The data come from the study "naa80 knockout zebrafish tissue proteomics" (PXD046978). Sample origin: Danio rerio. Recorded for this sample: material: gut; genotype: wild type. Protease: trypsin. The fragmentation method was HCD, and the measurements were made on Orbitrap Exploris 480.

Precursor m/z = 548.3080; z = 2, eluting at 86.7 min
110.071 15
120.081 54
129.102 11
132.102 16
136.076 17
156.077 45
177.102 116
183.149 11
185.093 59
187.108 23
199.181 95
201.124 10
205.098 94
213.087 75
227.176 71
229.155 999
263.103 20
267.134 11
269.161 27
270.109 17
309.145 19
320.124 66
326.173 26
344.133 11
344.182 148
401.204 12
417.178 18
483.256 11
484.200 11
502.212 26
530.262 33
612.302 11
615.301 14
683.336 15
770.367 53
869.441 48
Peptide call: ILVSAEDVLH (prob. 99%)
Backbone bonds with an ion: 7 of 9
Protein's organism: Danio rerio
Peptide ends: one end was not made by the enzyme
Annotated peaks:
110.071 15 immonium H
120.081 54 unassigned
129.102 11 unassigned
132.102 16 unassigned
136.076 17 unassigned
156.077 45 y1
177.102 116 unassigned
183.149 11 unassigned
185.093 59 unassigned
187.108 23 unassigned
199.181 95 a2
201.124 10 unassigned
205.098 94 unassigned
213.087 75 unassigned
227.176 71 b2
229.155 999 unassigned
263.103 20 unassigned
267.134 11 unassigned
269.161 27 y2
270.109 17 unassigned
309.145 19 unassigned
320.124 66 unassigned
326.173 26 unassigned
344.133 11 unassigned
344.182 148 unassigned
401.204 12 unassigned
417.178 18 unassigned
483.256 11 y4
484.200 11 unassigned
502.212 26 unassigned
530.262 33 unassigned
612.302 11 y5
615.301 14 unassigned
683.336 15 y6
770.367 53 y7
869.441 48 y8